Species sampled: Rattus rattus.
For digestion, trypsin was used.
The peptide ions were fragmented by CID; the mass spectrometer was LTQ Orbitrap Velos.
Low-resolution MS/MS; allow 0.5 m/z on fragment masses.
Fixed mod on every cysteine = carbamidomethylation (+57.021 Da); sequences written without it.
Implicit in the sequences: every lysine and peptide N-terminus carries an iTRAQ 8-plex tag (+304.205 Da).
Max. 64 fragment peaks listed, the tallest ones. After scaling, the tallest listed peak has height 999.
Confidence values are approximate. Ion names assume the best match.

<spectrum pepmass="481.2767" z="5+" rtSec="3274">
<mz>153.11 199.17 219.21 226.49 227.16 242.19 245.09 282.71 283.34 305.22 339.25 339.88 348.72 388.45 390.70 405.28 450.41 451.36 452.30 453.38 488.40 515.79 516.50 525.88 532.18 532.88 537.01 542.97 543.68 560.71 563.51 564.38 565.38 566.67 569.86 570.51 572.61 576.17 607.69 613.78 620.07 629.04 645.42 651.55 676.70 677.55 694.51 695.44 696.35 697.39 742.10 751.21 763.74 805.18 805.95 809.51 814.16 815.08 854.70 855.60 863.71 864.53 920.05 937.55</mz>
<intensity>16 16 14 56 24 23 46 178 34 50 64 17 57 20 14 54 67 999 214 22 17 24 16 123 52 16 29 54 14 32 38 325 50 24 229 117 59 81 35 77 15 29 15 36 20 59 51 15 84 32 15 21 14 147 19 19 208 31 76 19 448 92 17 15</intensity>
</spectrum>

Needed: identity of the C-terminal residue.
Lysine (K)

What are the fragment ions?
y1 451.36
y2 564.38
y2++ 282.71
y3++ 339.25
y12+++ 569.86
b3 696.35
b11++ 814.16
b12++ 863.71
b11-H2O++ 805.18
y2 13C 565.38
b3 13C 697.39

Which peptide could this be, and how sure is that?
M[+15.9949]DELQLFRGDTVLLK
Match probability: 0.99

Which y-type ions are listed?
y1, y2, y3 and y12.

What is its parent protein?
Transitional endoplasmic reticulum ATPase (Vcp, P46462, Rattus norvegicus), residues 46 to 60.

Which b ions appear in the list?
b3, b11 and b12.